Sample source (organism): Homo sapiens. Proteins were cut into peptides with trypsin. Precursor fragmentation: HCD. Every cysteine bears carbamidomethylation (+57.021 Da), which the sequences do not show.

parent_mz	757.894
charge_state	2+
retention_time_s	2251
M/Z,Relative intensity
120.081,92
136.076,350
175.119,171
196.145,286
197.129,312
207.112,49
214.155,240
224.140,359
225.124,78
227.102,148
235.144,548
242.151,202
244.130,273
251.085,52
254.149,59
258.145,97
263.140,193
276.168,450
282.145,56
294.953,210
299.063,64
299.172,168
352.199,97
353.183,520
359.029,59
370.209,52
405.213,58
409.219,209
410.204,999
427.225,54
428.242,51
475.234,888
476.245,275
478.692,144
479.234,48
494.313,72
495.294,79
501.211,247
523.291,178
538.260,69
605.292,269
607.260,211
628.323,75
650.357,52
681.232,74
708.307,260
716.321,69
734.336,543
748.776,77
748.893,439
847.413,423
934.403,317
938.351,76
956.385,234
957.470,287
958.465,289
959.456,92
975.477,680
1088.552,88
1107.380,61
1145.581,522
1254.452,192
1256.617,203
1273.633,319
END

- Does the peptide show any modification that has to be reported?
  Yes: deamidation on Q8.

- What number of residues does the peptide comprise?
  Length: 13 residues.

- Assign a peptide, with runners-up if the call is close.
  QLQGIQIQ[+0.9840]EAETR
Estimated confidence: confident
Competing matches: none found

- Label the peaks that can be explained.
  * 175.119 = y1+
* 276.168 = y2+
* 405.213 = y3+
* 476.245 = y4+
* 605.292 = y5+
* 734.336 = y6+
* 847.413 = y7+
* 975.477 = y8+
* 1088.552 = y9+
* 1145.581 = y10+
* 1273.633 = y11+
* 242.151 = b2+
* 370.209 = b3+
* 427.225 = b4+
* 716.321 = y6-H2O+
* 957.470 = y8-H2O+
* 958.465 = y8-NH3+
* 479.234 = y8-H2O++
* 1256.617 = y11-NH3+
* 628.323 = y11-H2O++
* 224.140 = b2-H2O+
* 225.124 = b2-NH3+
* 352.199 = b3-H2O+
* 353.183 = b3-NH3+
* 409.219 = b4-H2O+
* 410.204 = b4-NH3+
* 523.291 = b5-NH3+
* 650.357 = b6-H2O+
* 214.155 = a2+
* 748.893 = precursor-H2O++
* 299.172 = int(LQG)

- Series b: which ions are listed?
  b2, b3 and b4.

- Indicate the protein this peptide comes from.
  Rab GTPase-binding effector protein 1 (RABEP1, Q15276), residues 542 to 554.